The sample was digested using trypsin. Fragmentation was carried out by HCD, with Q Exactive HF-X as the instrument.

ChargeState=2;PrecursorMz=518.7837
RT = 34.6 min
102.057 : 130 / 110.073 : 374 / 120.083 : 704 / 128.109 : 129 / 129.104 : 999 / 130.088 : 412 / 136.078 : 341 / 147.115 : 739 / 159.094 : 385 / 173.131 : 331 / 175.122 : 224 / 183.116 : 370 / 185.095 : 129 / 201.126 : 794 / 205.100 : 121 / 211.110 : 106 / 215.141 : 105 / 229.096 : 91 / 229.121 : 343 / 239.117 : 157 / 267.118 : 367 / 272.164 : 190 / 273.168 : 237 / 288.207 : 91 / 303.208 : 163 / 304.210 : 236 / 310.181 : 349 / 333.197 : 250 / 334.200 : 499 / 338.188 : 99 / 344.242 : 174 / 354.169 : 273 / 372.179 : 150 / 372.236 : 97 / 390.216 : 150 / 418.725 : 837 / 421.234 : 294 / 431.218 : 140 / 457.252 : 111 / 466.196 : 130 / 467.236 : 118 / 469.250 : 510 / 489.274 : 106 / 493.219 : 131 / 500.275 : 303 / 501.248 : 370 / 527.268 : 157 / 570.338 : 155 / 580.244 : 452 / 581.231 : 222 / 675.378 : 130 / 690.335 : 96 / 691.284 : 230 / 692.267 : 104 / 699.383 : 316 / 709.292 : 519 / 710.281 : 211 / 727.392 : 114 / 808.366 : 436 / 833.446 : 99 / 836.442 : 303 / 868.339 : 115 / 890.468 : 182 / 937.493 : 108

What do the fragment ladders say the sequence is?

With m/z 518.7837 and charge 2+, the precursor has a neutral mass of 1035.553 Da.

From a start of water plus a proton (19.018), the y ions read from the C-terminal end:
y1 147.115: +128.097 = K
y2 310.181: +163.066 = Y
y3 457.252: +147.071 = F
y4 570.338: +113.086 = L/I
y5 699.383: +129.045 = E
y6 836.442: +137.059 = H
y7 937.493: +101.051 = T
Intact peptide (MH+) less the final y ion: 99.07 = V

b-ion series, N-terminus onward, starting at 1.007 (a proton):
b2 201.126: +200.119 = a gap that may be L/I + S, or T + V (this step gives no order)
b3 338.188: +137.062 = H
b4 467.236: +129.048 = E
b6 727.392: +260.156 = a gap that may be F + L/I (this step gives no order)
Step from the final b ion to the whole peptide (MH+ - H2O): 291.16 = a gap that may be K + Y (this step gives no order)

Peptide match VTHELFYK; calc. mass 1035.539 Da. The ladders do not distinguish L from I.

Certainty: 99%
Interpreted peaks: y1 (147.115) | y2 (310.181) | y3 (457.252) | y4 (570.338) | y5 (699.383) | y6 (836.442) | y6++ (418.725) | y7 (937.493) | y7++ (469.250) | b2 (201.126) | b3 (338.188) | b4 (467.236) | b6 (727.392) | y1-H2O (129.104) | y1-NH3 (130.088) | b2-H2O (183.116) | a2 (173.131) | int HELF (527.268) | Imm-E (102.057) | Imm-H (110.073) | Imm-F (120.083) | Imm-Y (136.078)
Probably mixed in: FGGTSVGDVAK, charge 2, m/z 519.28; its peaks: b2 (205.100) | y5 (489.274) | y7 (675.378) | y9 (833.446) | y10 (890.468)